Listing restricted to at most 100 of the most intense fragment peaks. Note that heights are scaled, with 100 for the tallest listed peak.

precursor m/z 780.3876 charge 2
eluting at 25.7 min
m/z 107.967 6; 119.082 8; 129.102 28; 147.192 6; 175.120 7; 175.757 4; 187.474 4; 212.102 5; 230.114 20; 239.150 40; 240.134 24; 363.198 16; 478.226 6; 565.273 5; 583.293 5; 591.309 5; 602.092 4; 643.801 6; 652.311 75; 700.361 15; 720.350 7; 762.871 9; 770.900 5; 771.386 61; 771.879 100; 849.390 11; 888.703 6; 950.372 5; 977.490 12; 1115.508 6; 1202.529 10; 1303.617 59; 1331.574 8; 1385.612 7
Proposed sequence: QKPNDKEEIDTSR [confident]
Formula: C63H106N20O26; Calculated monoisotopic mass: 1558.7587 Da; Precursor error: +1.2 ppm; Cleavages seen: 8 of 12; Source protein: Midasin (MDN1, Q9NU22); Observed mass: 1558.761 Da
Peak labels:
771.879 → parent-NH3++
652.311 → y11++
771.386 → parent-H2O++
1303.617 → y11
239.150 → b2-H2O
240.134 → b2-NH3
363.198 → y3
977.490 → y8
849.390 → y7
720.350 → y6
175.120 → y1
478.226 → y4
643.801 → y11-NH3++
565.273 → b5-H2O
591.309 → y5
212.102 → internal PN

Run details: The study covers Homo sapiens and Mus musculus. The digestion used trypsin. The instrument was Q Exactive.